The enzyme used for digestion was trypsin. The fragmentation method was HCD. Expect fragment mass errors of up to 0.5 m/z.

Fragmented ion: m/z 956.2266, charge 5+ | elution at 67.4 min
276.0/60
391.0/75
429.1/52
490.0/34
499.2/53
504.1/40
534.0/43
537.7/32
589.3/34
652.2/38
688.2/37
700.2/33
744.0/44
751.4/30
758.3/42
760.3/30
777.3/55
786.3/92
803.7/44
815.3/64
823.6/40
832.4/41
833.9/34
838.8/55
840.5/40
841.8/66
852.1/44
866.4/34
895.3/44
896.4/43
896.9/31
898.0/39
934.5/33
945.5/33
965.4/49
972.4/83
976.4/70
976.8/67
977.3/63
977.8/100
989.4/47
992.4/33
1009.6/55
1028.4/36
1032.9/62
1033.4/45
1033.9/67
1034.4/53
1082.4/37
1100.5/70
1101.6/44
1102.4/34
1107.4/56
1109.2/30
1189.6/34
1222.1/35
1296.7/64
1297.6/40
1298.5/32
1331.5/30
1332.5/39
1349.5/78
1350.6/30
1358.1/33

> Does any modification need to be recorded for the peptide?
Yes (carbamidomethylation on C12, carbamidomethylation on C15, carbamidomethylation on C17, carbamidomethylation on C24, carbamidomethylation on C29 and carbamidomethylation on C35).

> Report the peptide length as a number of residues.
Peptide length = 39 residues.

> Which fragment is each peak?
ion	m/z
y4	429.1
y5	589.3
y7	832.4
y8	945.5
y10	1189.6
y11	1349.5
b6	786.3
b7	972.4
b8	1100.5
b10	1296.7
b14++	898.0
b19++	1222.1
b8 13C	1101.6
b10 13C	1297.6
y11 13C	1350.6

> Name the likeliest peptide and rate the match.
YHDRDVWKPVPC[Carbamidomethyl]QIC[Carbamidomethyl]VC[Carbamidomethyl]DNGNVLC[Carbamidomethyl]DDVIC[Carbamidomethyl]DELKDC[Carbamidomethyl]PNAK 99%

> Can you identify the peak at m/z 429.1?
The signal at m/z 429.1 is annotated y4: the last 4 residues (PNAK), charge 1+.

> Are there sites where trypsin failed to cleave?
The chain stayed uncut after R4 and K33, which makes 2.